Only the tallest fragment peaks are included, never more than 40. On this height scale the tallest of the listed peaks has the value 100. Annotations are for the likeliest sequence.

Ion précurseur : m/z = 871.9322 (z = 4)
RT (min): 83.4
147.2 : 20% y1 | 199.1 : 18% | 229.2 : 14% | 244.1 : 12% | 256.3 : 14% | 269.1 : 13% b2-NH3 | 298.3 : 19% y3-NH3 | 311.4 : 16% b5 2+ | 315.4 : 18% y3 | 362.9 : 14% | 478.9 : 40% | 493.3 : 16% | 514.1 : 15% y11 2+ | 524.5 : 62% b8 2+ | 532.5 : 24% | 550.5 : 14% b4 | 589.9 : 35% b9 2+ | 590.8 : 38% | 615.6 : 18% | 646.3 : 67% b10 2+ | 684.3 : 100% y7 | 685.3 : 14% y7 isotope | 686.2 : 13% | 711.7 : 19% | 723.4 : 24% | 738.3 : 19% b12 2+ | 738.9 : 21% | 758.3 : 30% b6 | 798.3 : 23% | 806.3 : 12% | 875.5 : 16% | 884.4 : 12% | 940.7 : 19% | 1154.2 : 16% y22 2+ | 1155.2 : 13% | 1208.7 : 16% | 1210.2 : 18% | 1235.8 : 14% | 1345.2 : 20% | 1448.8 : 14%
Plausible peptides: {"ERYTAHC[Carbamidomethyl]EMIALLC[Carbamidomethyl]KPENELSAAIPSANPAK": "90%"}
Molecular formula: C149H242N42O48S3
Calculated monoisotopic mass: 3483.6949 Da
Mass error: +1.4 ppm
Matched intensity: 50%
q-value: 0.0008
Organism: Danio rerio

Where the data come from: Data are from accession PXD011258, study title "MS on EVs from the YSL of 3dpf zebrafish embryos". The sample originates from Danio rerio. Protease for the digest: trypsin. Recorded with HCD fragmentation (instrument: LTQ Orbitrap). Low-resolution MS/MS; allow 0.5 m/z on fragment masses.